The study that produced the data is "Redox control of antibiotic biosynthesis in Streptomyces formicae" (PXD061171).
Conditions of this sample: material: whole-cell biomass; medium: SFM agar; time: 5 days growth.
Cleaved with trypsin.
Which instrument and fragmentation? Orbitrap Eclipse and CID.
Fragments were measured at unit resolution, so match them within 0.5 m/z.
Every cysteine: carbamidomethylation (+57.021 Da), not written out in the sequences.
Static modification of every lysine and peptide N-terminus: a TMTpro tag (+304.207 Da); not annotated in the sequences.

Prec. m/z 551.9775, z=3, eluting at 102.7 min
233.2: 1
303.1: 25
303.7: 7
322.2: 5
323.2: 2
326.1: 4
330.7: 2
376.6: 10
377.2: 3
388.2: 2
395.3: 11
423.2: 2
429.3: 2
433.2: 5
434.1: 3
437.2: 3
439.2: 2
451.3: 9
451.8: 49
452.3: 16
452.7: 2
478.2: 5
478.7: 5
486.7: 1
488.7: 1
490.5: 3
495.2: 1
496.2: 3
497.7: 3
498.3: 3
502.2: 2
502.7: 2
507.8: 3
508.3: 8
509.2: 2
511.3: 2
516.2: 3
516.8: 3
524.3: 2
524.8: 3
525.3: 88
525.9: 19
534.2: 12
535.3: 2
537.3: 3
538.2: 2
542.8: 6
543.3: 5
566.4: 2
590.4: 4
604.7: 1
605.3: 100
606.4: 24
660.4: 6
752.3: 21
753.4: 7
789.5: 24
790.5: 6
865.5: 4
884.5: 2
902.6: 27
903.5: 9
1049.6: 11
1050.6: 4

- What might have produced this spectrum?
  ELLELFPADFR (confidence 99%)

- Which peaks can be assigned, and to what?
  y_5	605.3
b_6^2+	525.3
b_5^2+	451.8
b_5	902.6
y_5^2+	303.1
b_4	789.5
y_5 iso1	606.4
y_6	752.3
b_4^2+	395.3
b_6	1049.6
y_6^2+	376.6
b_5 iso1	903.5
y_4	508.3
y_6 iso1	753.4
b_4 iso1	790.5
b_3	660.4
y_7^2+	433.2
y_2	322.2
y_7	865.5
b_6 iso1	1050.6
y_8^2+	497.7
y_3	437.2
y_4 iso1	509.2

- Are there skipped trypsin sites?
  None were missed.

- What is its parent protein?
  Aspartyl/asparaginyl beta-hydroxylase-related dioxygenase (KY5_0479c, A0A291Q1V8), residues 188 to 198.